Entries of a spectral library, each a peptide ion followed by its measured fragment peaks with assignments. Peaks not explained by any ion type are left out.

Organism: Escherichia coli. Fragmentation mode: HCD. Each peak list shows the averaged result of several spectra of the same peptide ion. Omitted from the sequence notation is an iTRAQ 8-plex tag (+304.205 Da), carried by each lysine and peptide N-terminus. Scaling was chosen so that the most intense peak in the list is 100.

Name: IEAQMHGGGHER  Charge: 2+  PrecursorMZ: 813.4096
110.07 47 H immonium
175.12 66 y1
304.16 9 y2
305.21 42 intact tag
309.13 10 internal-HGGG
329.15 9 internal-EAQ
390.30 25 a1
418.30 100 b1
441.23 9 y3
519.34 12 a2
547.34 50 b2
555.27 13 y5
595.26 18 y6-17
612.29 43 y6
618.38 23 b3
732.32 11 y7-17
746.44 28 b4
749.35 41 y7
804.41 8 p-18(2+)
804.90 17 p-17(2+)
880.39 29 y8
991.43 10 y9-17
1008.45 22 y9
1079.49 57 y10
1190.52 13 y11-18
1191.51 21 y11-17
1208.53 93 y11
Confidence: confident, 99%

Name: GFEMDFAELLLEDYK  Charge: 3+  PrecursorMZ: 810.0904
102.06 38 E immonium
104.05 14 M immonium
136.08 28 Y immonium
199.18 20 internal-LL-28
201.09 36 internal-AE
215.14 16 internal-EL-28
219.11 7 internal-FA
227.18 14 internal-LL
243.13 14 internal-EL
247.08 9 internal-MD
305.21 22 intact tag
348.16 8 internal-FAE
358.16 6 internal-LED
362.23 12 b1
451.32 65 y1
509.30 16 b2
614.38 54 y2
638.35 33 b3
729.41 39 y3
769.39 15 b4
840.44 10 y4-18
858.45 44 y4
884.41 100 b5
971.54 33 y5
1003.49 5 a6
1031.48 46 b6
1084.63 9 y6
1102.52 36 b7
1203.56 6 a8
1231.56 100 b8
1344.65 22 b9
Confidence: confident, 99%

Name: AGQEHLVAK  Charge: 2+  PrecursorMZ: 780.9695
110.07 56 H immonium
305.21 40 intact tag
376.25 97 b1
414.22 68 b5(2+)
433.27 35 b2
451.32 80 y1
470.76 35 b6(2+)
520.30 18 b7(2+)
522.36 80 y2
533.34 15 a3
561.33 52 b3
621.43 51 y3
662.38 21 a4
690.38 78 b4
734.51 26 y4
772.46 12 p-17(2+)
799.44 35 a5
827.43 100 b5
871.57 27 y5
912.53 24 a6
940.52 62 b6
1000.62 12 y6
1039.58 64 b7
1110.63 33 b8
1185.69 23 y8
Confidence: confident, 99%